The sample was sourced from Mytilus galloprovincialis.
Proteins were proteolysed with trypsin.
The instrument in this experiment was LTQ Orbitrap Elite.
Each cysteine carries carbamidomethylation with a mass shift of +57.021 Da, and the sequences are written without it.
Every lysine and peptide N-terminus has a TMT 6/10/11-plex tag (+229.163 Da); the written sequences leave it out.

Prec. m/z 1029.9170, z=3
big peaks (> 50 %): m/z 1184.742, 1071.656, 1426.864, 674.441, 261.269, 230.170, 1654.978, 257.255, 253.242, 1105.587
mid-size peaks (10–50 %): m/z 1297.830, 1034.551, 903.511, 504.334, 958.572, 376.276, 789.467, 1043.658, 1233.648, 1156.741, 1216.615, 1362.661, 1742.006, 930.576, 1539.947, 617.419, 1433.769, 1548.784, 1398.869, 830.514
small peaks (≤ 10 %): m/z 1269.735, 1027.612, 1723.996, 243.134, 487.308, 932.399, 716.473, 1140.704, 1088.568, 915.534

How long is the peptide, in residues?
21 residues.

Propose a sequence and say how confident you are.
{"EKNQLIIEIDSLQAMNDGLQK": 0.99}

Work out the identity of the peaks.
* 1184.742 = b6+
* 1071.656 = b5+
* 1426.864 = b8+
* 674.441 = y4+
* 230.170 = tag ion
* 1654.978 = b10+
* 1105.587 = y8+
* 1297.830 = b7+
* 1034.551 = y7+
* 903.511 = y6+
* 504.334 = y2+
* 958.572 = b4+
* 376.276 = y1+
* 789.467 = y5+
* 1043.658 = a5+
* 1233.648 = y9+
* 1156.741 = a6+
* 1216.615 = y9-NH3+
* 1742.006 = b11+
* 930.576 = a4+
* 1539.947 = b9+
* 617.419 = y3+
* 1433.769 = y11+
* 1548.784 = y12+
* 1398.869 = a8+
* 830.514 = b3+
* 1723.996 = b11-H2O+
* 243.134 = internal IE
* 487.308 = y2-NH3+
* 716.473 = b2+
* 1088.568 = y8-NH3+

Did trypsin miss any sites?
1, after K2.

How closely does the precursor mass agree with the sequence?
The calculated m/z equals 1029.9158; accordingly, the error equals +1.2 ppm.

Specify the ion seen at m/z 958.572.
m/z 958.572 is labelled b4+, which refers to the first 4 residues (EKNQ), charge 1+.

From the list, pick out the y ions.
y1, y2, y3, y4, y5, y6, y7, y8, y9, y11 and y12.